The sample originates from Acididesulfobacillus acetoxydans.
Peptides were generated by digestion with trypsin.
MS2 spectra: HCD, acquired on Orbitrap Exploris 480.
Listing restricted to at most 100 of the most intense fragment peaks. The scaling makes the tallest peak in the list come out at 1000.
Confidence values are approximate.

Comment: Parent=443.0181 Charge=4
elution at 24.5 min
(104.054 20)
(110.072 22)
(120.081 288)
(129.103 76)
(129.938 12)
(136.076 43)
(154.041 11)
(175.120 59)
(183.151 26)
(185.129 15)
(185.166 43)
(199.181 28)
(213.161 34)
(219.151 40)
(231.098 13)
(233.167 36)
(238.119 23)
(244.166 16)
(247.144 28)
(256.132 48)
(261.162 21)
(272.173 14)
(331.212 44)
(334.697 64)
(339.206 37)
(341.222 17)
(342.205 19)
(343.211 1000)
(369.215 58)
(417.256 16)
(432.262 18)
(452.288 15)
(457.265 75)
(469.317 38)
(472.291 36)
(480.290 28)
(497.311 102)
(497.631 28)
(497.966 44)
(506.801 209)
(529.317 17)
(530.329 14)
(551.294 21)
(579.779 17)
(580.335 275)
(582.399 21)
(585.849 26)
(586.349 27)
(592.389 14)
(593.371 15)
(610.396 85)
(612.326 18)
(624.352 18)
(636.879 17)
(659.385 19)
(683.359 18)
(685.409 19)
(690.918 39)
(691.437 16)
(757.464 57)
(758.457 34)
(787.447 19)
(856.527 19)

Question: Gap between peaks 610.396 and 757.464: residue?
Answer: Measured gap 147.068 versus residue mass 147.068: a match to phenylalanine (F).

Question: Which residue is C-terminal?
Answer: R = arginine.

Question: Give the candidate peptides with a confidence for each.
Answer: KLPSALFVIDPRKER
Conf.: 0.99

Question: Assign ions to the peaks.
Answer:
m/z 175.120: y1
m/z 432.262: y3
m/z 685.409: y5
m/z 343.211: y5++
m/z 457.265: y7++
m/z 506.801: y8++
m/z 580.335: y9++
m/z 636.879: y10++
m/z 497.311: b5
m/z 610.396: b6
m/z 757.464: b7
m/z 856.527: b8
m/z 334.697: y5-NH3++
m/z 592.389: b6-H2O
m/z 593.371: b6-NH3
m/z 469.317: a5
m/z 582.399: a6
m/z 185.129: int. AL
m/z 185.166: int. VI-CO
m/z 213.161: int. VI
m/z 219.151: int. FV-CO
m/z 233.167: int. LF-CO
m/z 238.119: int. PSA-H2O
m/z 247.144: int. FV
m/z 256.132: int. PSA
m/z 261.162: int. LF
m/z 369.215: int. LPSA
m/z 120.081: imm F

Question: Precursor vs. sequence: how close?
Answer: The theoretical m/z is 443.0163, which gives an error of +4.2 ppm.

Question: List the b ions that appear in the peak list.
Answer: b5, b6, b7 and b8.

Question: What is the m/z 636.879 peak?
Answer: What appears at m/z 636.879 is y10++, namely the last 10 residues (LFVIDPRKER), charge 2+.

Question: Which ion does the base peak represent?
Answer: The m/z 343.211 peak is y5++, meaning the last 5 residues (PRKER), charge 2+.